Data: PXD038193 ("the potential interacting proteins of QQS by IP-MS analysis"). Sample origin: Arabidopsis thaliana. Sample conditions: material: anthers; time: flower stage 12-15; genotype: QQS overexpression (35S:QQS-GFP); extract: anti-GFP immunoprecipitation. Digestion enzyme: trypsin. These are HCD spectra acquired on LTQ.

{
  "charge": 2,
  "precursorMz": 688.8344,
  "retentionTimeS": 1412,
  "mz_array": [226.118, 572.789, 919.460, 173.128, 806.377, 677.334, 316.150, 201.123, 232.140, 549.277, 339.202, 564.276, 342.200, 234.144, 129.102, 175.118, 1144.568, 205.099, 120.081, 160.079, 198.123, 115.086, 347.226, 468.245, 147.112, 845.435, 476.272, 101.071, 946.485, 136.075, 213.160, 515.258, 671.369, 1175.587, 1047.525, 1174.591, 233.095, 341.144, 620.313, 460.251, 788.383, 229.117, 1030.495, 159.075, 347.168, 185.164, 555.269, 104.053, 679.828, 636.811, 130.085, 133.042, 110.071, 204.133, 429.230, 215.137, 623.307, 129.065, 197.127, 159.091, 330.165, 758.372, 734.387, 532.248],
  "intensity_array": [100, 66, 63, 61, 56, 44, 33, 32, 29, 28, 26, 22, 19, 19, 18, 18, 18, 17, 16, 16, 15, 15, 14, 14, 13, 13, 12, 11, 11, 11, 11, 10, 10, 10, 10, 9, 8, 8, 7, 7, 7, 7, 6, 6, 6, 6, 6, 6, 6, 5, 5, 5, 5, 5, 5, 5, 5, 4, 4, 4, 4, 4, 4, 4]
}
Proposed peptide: MTPQIEGAPNYR
Probability correct: 99%
Modifications: none
Chemical formula: C59H93N17O19S
Precursor error: -0.9 ppm
Intensity explained: 53%
Matched peaks: 101.071 Imm-Q, 104.053 Imm-M, 136.075 Imm-Y, 175.118 y1, 205.099 a2, 226.118 GAP internal, 233.095 b2, 339.202 PQI internal, 468.245 PQIE internal, 515.258 y9-H2O 2+, 532.248 y4-NH3, 549.277 y4, 564.276 y10-NH3 2+, 572.789 y10 2+, 620.313 y5, 623.307 y11 2+, 677.334 y6, 679.828 parent-H2O 2+, 806.377 y7, 919.460 y8, 1030.495 y9-NH3, 1047.525 y9, 1144.568 y10
Probably mixed in: TVDLTGTPDQISK/2 at m/z 687.86, with 147.112 y1, 201.123 b2, 234.144 y2, 316.150 b3, 347.226 y3, 429.230 b4, 845.435 y8, 946.485 y9, 1174.591 y11